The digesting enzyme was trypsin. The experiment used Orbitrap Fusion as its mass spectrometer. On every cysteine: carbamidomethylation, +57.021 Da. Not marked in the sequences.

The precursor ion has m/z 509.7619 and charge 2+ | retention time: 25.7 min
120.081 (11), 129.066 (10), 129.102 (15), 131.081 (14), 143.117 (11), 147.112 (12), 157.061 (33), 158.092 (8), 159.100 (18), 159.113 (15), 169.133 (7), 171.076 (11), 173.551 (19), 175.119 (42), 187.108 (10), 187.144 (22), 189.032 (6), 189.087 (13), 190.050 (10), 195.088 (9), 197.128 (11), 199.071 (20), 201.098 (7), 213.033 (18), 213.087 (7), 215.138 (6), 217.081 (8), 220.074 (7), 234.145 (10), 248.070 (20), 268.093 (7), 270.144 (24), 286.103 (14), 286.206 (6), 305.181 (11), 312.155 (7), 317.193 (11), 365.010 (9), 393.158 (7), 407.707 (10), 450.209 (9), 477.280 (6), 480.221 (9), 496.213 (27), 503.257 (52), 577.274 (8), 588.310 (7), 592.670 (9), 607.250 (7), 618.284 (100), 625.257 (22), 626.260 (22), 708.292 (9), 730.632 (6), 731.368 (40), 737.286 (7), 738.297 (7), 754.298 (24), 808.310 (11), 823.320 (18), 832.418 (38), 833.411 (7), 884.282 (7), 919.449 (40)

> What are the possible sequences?
VSTLDGEAAR
Est. probability: 99%

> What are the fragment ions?
175.119 [y1], 317.193 [y3], 503.257 [y5], 618.284 [y6], 731.368 [y7], 832.418 [y8], 919.449 [y9], 187.108 [b2], 158.092 [y1-NH3], 407.707 [y8-H2O²⁺], 270.144 [b3-H2O], 159.113 [a2]

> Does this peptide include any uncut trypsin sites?
Count: 0.